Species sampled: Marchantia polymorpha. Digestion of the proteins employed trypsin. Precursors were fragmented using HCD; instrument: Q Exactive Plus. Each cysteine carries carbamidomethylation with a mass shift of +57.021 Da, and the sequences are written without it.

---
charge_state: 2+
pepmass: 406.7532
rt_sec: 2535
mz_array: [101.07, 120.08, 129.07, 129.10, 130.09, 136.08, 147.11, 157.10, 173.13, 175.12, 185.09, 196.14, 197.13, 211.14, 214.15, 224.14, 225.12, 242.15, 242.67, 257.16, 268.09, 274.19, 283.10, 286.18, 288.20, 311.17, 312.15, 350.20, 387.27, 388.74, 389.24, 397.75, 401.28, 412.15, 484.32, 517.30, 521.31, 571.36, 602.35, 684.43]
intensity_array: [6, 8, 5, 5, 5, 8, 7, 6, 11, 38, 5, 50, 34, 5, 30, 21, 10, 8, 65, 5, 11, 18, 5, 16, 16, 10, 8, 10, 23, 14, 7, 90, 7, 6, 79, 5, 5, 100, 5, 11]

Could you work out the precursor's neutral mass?
Neutral mass: 811.492 Da; formula: (m/z − 1.00728) × 2.

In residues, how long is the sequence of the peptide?
7 residues long.

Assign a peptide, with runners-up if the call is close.
#1 QLSPLVR (confident)

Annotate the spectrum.
571.36	y5
397.75	precursor-H2O^2
484.32	y4
242.67	y4^2
175.12	y1
214.15	a2
387.27	y3
224.14	b2-H2O
274.19	y2
286.18	y5^2
684.43	y6
311.17	b3-H2O
225.12	b2-NH3
312.15	b3-NH3
242.15	b2
157.10	int(SP-CO)
101.07	a1
257.16	y2-NH3
185.09	int(SP)
211.14	int(PL)
521.31	b5-H2O

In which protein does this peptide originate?
glutathione transferase (AXG93_2646s1110, A0A176W4T0), residues 9 to 15.

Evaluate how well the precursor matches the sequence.
The computed m/z is 406.7531; the error is therefore +0.3 ppm.